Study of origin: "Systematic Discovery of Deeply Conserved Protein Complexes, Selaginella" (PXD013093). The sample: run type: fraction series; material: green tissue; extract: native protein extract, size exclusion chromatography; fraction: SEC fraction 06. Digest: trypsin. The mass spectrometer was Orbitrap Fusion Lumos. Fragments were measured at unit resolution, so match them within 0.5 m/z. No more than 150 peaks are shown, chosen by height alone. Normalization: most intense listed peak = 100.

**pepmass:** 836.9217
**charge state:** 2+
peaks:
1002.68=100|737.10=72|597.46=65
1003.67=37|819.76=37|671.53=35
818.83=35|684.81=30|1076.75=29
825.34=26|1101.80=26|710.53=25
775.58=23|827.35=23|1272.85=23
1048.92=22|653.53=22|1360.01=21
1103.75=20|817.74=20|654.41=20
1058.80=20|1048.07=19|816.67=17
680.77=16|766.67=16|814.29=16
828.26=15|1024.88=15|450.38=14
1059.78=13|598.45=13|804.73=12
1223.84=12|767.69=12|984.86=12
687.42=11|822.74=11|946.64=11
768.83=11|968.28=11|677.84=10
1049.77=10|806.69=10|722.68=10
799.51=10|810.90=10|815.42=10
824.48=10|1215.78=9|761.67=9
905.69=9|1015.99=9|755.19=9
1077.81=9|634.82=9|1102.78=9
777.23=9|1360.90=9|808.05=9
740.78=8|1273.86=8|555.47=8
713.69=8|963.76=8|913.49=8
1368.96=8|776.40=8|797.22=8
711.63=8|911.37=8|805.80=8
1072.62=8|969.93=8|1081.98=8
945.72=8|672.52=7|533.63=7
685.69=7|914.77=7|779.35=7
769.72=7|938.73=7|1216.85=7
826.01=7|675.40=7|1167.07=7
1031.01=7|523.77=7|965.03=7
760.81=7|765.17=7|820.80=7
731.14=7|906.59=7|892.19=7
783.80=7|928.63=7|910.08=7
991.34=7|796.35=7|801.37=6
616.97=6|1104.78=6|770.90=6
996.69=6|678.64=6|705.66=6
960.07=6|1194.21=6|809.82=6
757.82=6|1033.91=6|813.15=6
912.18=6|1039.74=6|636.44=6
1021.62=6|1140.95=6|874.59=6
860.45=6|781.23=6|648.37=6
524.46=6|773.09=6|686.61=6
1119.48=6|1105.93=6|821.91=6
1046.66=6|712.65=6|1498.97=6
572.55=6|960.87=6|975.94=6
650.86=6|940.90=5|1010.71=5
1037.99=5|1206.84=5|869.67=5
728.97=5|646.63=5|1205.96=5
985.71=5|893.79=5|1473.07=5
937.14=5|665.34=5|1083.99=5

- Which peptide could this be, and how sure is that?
  SILSGNVYEIFQM[Oxidation]R (99%)

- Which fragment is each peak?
  450.38: y3 +QM[Oxidation]R
597.46: y4 +F
710.53: y5 +I
1002.68: y7 +YE
1101.80: y8 +V
1215.78: y9 +N
1272.85: y10 +G
737.10: y12(2+) +LS
572.55: b6
671.53: b7 +V
963.76: b9 +YE
1076.75: b10 +I
1223.84: b11 +F
1498.97: b13 +QM[Oxidation]
555.47: b6-NH3
653.53: b7-H2O
816.67: b8-H2O
945.72: b9-H2O
946.64: b9-NH3
1058.80: b10-H2O
1206.84: b11-NH3
598.45: y4+i
672.52: b7+i
711.63: y5+i
1003.67: y7+i
1059.78: b10-H2O+i
1077.81: b10+i
1102.78: y8+i
1216.85: y9+i
1273.86: y10+i

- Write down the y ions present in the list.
  y3, y4, y5, y7, y8, y9, y10 and y12.